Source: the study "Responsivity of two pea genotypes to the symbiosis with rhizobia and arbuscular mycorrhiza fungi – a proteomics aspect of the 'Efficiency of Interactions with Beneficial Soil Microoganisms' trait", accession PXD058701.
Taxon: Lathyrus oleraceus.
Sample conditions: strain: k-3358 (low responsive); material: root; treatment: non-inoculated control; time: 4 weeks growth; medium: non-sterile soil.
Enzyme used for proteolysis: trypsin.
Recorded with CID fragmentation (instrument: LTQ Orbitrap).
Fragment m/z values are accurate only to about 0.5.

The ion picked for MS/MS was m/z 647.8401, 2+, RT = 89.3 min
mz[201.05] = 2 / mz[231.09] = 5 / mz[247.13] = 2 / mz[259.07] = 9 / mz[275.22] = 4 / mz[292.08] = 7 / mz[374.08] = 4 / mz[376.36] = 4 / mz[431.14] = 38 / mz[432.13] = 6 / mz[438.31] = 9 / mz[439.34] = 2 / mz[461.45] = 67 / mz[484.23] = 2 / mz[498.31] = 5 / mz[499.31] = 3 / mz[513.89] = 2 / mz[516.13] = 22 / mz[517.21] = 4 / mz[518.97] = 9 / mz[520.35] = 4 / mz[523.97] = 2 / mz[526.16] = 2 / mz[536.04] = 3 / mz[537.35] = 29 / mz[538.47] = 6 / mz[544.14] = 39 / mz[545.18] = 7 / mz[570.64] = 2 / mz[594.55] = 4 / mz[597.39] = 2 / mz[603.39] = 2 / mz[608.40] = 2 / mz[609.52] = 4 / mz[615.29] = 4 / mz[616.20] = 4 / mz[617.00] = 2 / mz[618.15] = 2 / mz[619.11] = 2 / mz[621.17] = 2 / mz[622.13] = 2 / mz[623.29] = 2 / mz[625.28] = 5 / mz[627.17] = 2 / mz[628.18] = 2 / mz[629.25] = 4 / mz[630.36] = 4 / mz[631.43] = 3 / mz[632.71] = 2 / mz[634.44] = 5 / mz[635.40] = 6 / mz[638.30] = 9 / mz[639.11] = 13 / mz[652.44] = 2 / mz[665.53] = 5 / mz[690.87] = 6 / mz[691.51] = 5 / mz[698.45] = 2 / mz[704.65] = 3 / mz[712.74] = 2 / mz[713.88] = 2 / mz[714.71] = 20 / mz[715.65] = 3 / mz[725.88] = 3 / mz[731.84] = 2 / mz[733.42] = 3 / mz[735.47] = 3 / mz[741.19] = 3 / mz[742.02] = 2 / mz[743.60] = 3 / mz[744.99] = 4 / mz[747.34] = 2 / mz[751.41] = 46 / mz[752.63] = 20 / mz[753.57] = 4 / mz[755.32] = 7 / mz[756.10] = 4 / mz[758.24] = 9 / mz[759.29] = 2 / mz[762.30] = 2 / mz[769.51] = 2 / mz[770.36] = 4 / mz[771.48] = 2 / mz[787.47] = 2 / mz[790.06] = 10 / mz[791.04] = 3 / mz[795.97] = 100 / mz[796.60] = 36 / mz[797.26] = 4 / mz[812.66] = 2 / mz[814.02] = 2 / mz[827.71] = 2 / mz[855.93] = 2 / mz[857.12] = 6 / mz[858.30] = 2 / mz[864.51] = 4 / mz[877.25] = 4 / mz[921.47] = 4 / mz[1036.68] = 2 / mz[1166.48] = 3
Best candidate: (-17.03)-QFDGLVDVYKK (almost certain)
Modified residues: cyclisation to pyroglutamate on the N-terminus; Error: +4.0 ppm; Share of listed intensity explained: 47%; Organism: Pisum sativum
Fragment ions: 231.09 = a(2) | 259.07 = b(2) | 275.22 = y(2) | 374.08 = b(3) | 431.14 = b(4) | 432.13 = b(4) M+1 | 438.31 = y(3) | 439.34 = y(3) M+1 | 461.45 = y(8) 2+ | 516.13 = a(5) | 518.97 = y(9) 2+ | 520.35 = y(4)-NH3 | 537.35 = y(4) | 538.47 = y(4) M+1 | 544.14 = b(5) | 545.18 = b(5) M+1 | 625.28 = b(6)-H2O | 635.40 = y(5)-NH3 | 639.11 = precursor-H2O 2+ | 733.42 = y(6)-H2O | 741.19 = b(7)-NH3 | 751.41 = y(6) | 758.24 = b(7) | 759.29 = b(7) M+1 | 864.51 = y(7) | 921.47 = y(8)